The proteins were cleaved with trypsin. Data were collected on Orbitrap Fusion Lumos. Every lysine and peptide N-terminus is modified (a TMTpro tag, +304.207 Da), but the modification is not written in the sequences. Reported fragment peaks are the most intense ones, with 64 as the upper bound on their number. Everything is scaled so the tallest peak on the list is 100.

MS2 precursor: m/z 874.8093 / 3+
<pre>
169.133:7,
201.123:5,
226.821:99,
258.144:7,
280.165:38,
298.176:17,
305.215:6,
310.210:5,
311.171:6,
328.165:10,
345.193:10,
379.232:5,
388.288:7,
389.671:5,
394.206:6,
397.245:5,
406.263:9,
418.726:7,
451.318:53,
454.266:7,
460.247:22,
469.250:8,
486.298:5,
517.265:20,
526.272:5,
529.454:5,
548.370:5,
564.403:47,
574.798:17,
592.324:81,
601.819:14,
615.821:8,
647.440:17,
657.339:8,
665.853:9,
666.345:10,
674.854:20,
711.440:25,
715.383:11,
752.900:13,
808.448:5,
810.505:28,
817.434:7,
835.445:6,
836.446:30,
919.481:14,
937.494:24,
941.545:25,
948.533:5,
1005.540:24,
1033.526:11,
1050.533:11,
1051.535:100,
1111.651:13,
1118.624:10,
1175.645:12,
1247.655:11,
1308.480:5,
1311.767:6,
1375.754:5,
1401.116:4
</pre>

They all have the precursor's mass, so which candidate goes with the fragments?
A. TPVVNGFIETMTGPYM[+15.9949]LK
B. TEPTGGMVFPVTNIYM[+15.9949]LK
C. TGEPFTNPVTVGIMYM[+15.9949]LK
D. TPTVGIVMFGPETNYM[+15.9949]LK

The answer is C, TGEPFTNPVTVGIMYM[+15.9949]LK. Matches among the b and y ions: 4 for A, 4 for B, 13 for C and 4 for D.

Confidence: 98%
Peak labels: 201.123: int(VT), 258.144: int(TVG), 280.165: int(PVT-H2O), 298.176: int(PVT), 305.215: cleaved tag, 311.171: int(NPV), 397.245: int(PVTV), 406.263: b1, 451.318: y1, 454.266: int(PVTVG), 564.403: y2, 592.324: b3, 647.440: y3-CH4SO, 711.440: y3, 808.448: a5, 810.505: y4-CH4SO, 836.446: b5, 919.481: b6-H2O, 937.494: b6, 941.545: y5-CH4SO, 1005.540: y5, 1033.526: b7-H2O, 1051.535: b7, 1111.651: y7-CH4SO, 1118.624: y6, 1175.645: y7, 1247.655: b9, 1311.767: y9-CH4SO, 1375.754: y9